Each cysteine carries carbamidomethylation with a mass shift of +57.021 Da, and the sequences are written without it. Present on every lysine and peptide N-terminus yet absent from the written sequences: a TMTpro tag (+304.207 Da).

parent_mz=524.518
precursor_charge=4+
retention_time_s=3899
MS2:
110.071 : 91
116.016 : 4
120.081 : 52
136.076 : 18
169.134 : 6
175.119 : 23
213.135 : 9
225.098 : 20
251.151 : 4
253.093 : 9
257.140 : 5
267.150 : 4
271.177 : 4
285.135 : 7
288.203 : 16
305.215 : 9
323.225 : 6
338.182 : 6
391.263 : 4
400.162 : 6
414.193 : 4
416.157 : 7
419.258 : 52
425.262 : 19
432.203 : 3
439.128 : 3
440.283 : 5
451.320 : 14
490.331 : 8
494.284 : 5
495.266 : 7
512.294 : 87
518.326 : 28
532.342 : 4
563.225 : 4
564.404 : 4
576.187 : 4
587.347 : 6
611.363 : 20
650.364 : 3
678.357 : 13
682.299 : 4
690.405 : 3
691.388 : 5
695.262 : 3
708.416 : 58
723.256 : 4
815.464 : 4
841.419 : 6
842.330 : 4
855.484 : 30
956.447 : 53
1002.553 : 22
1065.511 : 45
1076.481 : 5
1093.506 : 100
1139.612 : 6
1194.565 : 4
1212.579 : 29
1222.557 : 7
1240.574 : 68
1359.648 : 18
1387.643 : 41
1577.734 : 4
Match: NVCYDHFFPVSHIR
Conf.: 99%
Calculated mass: 2094.0430 Da
Explained intensity: 93%
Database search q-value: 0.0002
Protein match: Gap junction protein (Gjb6, A6KHB2)
Position in protein: 62-75
Labelled peaks: immonium H at 110.071, immonium F at 120.081, immonium Y at 136.076, y1+ at 175.119, y3++ at 213.135, int(SH) at 225.098, int(HI) at 251.151, int(DH) at 253.093, int(HF-CO) at 257.140, y2-NH3+ at 271.177, int(HF) at 285.135, y2+ at 288.203, cleaved tag at 305.215, int(SHI) at 338.182, a1+ at 391.263, int(DHF) at 400.162, int(YDH) at 416.157, b1+ at 419.258, y3+ at 425.262, int(HFF) at 432.203, int(CYD) at 439.128, a2+ at 490.331, y4-H2O+ at 494.284, y4-NH3+ at 495.266, y4+ at 512.294, b2+ at 518.326, int(YDHF) at 563.225, int(CYDH) at 576.187, y5+ at 611.363, a3+ at 650.364, b3+ at 678.357, y6-H2O+ at 690.405, y6-NH3+ at 691.388, y6+ at 708.416, b4+ at 841.419, y7+ at 855.484, b5+ at 956.447, y8+ at 1002.553, a6+ at 1065.511, b6-NH3+ at 1076.481, b6+ at 1093.506, y9+ at 1139.612, a7+ at 1212.579, b7-H2O+ at 1222.557, b7+ at 1240.574, a8+ at 1359.648, b8+ at 1387.643, y12+ at 1577.734

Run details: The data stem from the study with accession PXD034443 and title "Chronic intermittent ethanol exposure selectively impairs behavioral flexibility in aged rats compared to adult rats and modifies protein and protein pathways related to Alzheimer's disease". This sample is of Rattus norvegicus origin. Recorded for this sample: material: hippocampus; time: young adult (8 weeks old at start); tmt mix: ethanol gavage and water gavage rats; fraction: 9. Peptides were generated by digestion with trypsin. Measured on Q Exactive HF.